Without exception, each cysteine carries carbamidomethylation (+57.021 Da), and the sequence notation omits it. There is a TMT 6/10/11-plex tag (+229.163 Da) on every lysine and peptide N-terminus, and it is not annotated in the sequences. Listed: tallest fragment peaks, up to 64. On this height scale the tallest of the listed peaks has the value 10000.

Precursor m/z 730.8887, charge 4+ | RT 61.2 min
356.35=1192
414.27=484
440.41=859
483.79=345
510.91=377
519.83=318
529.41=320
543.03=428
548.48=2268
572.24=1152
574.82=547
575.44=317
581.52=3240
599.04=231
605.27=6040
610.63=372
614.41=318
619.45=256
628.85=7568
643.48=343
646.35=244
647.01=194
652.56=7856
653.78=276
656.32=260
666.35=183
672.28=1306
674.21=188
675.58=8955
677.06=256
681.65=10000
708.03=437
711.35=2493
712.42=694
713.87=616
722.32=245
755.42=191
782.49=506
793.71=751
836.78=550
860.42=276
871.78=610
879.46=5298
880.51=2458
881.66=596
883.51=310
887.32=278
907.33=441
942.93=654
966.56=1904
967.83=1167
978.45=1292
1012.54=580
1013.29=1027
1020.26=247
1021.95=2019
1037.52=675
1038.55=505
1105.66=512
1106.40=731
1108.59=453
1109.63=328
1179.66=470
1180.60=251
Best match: NAAGLVQHQAATGHGVAAASPAPAEAPAR (99%)
Calculated monoisotopic mass: 2919.5266 Da
Error: -0.3 ppm
Intensity explained: 70%
Protein: C2H2-type domain-containing protein (PAPYR_4384, A0ABQ8UMF1)
Position in protein: 176-204
Precursor neutral mass: 2919.526 Da
Matched peaks:
- 414.27: y_4
- 614.41: y_6 +AE
- 711.35: y_7 +P
- 356.35: y_7²⁺
- 782.49: y_8 +A
- 879.46: y_9 +P
- 440.41: y_9²⁺
- 966.56: y_10 +S
- 1037.52: y_11 +A
- 1108.59: y_12 +A
- 1179.66: y_13 +A
- 656.32: b_5
- 755.42: b_6 +V
- 883.51: b_7 +Q
- 548.48: b_15³⁺
- 581.52: b_16³⁺ +V
- 605.27: b_17³⁺ +A
- 628.85: b_18³⁺ +A
- 978.45: b_19²⁺ +A
- 652.56: b_19³⁺
- 1021.95: b_20²⁺ +S
- 681.65: b_20³⁺
- 1105.66: b_22²⁺ +PA
- 712.42: y_7 13C
- 880.51: y_9 13C
- 1038.55: y_11 13C
- 1109.63: y_12 13C
- 1180.60: y_13 13C

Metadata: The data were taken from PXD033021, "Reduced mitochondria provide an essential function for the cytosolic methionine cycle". The sample derives from Paratrimastix pyriformis. Recorded for this sample: material: cells; tmt channels: differential centrifugation subcellular fractions (LOPIT). Protease used: trypsin. Instrument: Orbitrap Fusion (fragmentation by CID). Expect fragment mass errors of up to 0.5 m/z.